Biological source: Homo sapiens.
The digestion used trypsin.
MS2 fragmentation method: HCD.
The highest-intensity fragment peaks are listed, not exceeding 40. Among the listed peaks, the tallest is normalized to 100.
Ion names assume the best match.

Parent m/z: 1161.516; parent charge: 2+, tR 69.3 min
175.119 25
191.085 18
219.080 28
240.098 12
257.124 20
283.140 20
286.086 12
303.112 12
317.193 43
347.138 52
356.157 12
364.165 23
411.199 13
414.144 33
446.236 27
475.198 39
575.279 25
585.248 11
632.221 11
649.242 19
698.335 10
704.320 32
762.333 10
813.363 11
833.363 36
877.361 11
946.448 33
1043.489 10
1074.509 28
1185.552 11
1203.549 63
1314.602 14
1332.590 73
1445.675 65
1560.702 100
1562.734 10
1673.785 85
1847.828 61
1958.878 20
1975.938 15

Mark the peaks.
m/z 175.12: y1 +R
m/z 317.19: y3 +AA
m/z 446.24: y4 +E
m/z 575.28: y5 +E
m/z 704.32: y6 +E
m/z 833.36: y7 +E
m/z 946.45: y8 +L
m/z 1074.51: y9 +Q
m/z 1203.55: y10 +E
m/z 1332.59: y11 +E
m/z 1445.68: y12 +L
m/z 1560.70: y13 +D
m/z 1673.79: y14 +L
m/z 649.24: b5
m/z 762.33: b6 +L
m/z 877.36: b7 +D
m/z 585.25: b5-64
m/z 632.22: b5-17
m/z 257.12: internal QQ
m/z 475.20: internal AQQM[+15.9949]

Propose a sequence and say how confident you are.
[+43.0058]-MAQQM[+15.9949]LDLEEQLEEEEAAR 85% / [+43.0058]-M[+15.9949]AQQMLDLEEQLEEEEAAR 10%
Same sequence; the site is what is uncertain.

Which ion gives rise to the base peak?
The ion y13 gives the peak at m/z 1560.702; it corresponds to the last 13 residues (DLEEQLEEEEAAR), charge 1+.

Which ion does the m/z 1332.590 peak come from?
What appears at m/z 1332.590 is y11, namely the last 11 residues (EEQLEEEEAAR), charge 1+.

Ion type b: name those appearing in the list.
b5, b6 and b7.

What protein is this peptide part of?
Myosin-11 (MYH11, P35749), residues 948 to 966.